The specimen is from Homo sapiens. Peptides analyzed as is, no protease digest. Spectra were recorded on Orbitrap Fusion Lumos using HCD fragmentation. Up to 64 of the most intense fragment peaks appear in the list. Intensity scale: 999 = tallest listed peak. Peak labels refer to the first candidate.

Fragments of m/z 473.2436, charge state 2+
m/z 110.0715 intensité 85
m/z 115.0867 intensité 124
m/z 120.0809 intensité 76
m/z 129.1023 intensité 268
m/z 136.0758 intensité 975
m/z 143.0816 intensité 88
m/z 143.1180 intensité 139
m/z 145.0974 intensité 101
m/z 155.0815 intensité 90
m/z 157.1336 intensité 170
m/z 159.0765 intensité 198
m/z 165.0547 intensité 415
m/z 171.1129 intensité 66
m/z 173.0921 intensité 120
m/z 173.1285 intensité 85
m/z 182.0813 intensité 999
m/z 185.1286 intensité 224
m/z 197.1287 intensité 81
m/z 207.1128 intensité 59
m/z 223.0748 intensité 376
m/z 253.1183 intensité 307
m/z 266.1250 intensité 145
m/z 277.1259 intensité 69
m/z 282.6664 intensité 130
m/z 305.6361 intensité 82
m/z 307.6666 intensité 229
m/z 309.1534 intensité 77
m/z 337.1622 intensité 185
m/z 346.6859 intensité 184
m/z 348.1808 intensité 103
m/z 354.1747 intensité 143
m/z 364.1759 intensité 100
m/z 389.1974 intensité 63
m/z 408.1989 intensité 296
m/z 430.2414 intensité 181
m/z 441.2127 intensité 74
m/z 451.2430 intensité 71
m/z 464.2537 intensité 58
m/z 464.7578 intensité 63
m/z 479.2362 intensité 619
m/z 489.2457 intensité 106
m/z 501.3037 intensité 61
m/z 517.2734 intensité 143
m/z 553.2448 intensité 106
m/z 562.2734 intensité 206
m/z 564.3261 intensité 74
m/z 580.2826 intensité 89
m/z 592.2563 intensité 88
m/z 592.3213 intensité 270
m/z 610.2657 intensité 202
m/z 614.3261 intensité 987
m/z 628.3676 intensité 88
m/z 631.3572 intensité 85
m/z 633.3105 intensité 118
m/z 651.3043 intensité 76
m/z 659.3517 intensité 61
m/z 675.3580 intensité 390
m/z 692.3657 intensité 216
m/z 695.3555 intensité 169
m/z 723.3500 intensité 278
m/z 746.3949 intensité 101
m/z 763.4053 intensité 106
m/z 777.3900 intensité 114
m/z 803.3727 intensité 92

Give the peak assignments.
y1 +Y (182.0813); y2 +A (253.1183); b3 +GAH (266.1250); b4 +A (337.1622); b5 +A (408.1989); b6 +A (479.2362); b7 +I (592.3213); b8-H2O (675.3580); b9-H2O (746.3949); a6 (451.2430); a7 (564.3261); imm. H (110.0715); imm. Y (136.0758)

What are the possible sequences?
GAHAAAITAY (prob. 0.99)

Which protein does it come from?
Complement C4-A (C4A, P0C0L4), residues 1189 to 1198; it is shared, with other genes numbering 1.

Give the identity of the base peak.
The ion observed at m/z 182.0813 is y1. It represents the last residue (Y), charge 1+.